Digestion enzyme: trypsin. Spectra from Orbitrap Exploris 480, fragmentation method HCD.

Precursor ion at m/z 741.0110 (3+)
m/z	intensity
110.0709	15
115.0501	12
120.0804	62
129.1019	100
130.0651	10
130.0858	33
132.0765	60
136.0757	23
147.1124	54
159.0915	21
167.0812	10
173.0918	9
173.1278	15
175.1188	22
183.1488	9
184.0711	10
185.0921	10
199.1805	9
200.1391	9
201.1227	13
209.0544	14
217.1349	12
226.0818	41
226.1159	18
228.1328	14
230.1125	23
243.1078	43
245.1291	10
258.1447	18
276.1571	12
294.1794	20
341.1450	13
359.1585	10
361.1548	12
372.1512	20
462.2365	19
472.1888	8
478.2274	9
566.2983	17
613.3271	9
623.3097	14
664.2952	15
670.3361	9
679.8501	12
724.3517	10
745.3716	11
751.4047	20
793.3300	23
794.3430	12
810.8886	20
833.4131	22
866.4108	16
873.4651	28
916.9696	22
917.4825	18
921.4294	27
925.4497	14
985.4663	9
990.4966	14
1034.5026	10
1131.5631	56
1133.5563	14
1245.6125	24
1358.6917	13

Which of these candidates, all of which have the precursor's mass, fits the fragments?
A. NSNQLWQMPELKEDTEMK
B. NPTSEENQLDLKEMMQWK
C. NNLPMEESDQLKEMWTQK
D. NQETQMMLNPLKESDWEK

NQETQMMLNPLKESDWEK, option D.

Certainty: 99%
Explained peaks: 147.1124 y(1) | 276.1571 y(2) | 462.2365 y(3) | 664.2952 y(5) | 793.3300 y(6) | 921.4294 y(7) | 1034.5026 y(8) | 1131.5631 y(9) | 566.2983 y(9)^2+ | 1245.6125 y(10) | 623.3097 y(10)^2+ | 1358.6917 y(11) | 679.8501 y(11)^2+ | 745.3716 y(12)^2+ | 810.8886 y(13)^2+ | 925.4497 y(15)^2+ | 243.1078 b(2) | 372.1512 b(3) | 129.1019 y(1)-H2O | 130.0858 y(1)-NH3 | 258.1447 y(2)-H2O | 866.4108 y(14)-NH3^2+ | 226.0818 b(2)-NH3 | 200.1391 int LN-CO | 217.1349 int ML-CO | 228.1328 int LN | 230.1125 int TQ | 245.1291 int ML | 341.1450 int QET-H2O | 359.1585 int QET | 361.1548 int TQM | 670.3361 int PLKESD | 159.0915 imm(W)